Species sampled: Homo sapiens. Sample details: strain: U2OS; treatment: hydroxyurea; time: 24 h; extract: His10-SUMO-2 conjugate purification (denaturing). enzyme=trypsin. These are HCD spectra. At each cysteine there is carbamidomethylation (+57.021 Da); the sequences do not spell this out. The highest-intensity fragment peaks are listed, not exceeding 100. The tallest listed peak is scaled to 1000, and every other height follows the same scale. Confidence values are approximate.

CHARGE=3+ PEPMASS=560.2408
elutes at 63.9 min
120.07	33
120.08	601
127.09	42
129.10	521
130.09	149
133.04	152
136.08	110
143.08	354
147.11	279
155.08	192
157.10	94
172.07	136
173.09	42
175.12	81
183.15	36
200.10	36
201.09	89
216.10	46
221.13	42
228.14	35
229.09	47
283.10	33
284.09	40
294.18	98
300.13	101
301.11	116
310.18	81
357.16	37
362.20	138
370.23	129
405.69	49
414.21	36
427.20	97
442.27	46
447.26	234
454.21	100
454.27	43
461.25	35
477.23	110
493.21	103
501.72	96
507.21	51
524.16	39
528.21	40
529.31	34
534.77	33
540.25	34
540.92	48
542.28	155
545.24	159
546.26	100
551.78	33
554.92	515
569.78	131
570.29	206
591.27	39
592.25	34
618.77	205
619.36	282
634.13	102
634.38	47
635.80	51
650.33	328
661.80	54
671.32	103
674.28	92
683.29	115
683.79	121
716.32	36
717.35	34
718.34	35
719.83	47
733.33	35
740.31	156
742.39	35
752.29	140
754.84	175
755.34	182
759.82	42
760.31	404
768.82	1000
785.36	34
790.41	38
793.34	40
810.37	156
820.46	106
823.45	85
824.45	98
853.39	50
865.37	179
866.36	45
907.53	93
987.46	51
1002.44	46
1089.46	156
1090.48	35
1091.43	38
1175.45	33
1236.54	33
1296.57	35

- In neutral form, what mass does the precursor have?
  Mass (neutral) 1677.701 Da, computed as (m/z − 1.00728) × 3.

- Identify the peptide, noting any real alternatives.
  * (+43.01)-VGNEFSHLCDDSQK: 99%

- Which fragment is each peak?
  768.82 = y13 2+ | 120.08 = immonium F | 129.10 = y1-H2O | 760.31 = y13-NH3 2+ | 143.08 = b1 | 147.11 = y1 | 618.77 = y10 2+ | 865.37 = y7 | 545.24 = y9 2+ | 740.31 = y12 2+ | 1089.46 = y9 | 133.04 = immonium C(cam) | 130.09 = y1-NH3 | 752.29 = y6 | 362.20 = y3 | 172.07 = GN internal | 683.79 = y11 2+ M+1 | 301.11 = GNE internal | 683.29 = y11 2+ | 477.23 = y4 | 493.21 = y8-NH3 2+ | 501.72 = y8 2+ | 674.28 = y11-H2O 2+ | 1002.44 = y8 | 216.10 = SQ internal | 759.82 = y13-H2O 2+ | 173.09 = y3-NH3 2+ | 200.10 = b2 | 592.25 = y5 | 283.10 = GNE-H2O internal | 1236.54 = y10

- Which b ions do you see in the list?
  b1 and b2.

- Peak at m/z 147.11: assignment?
  The ion observed at m/z 147.11 is y1. It represents the last residue (K), charge 1+.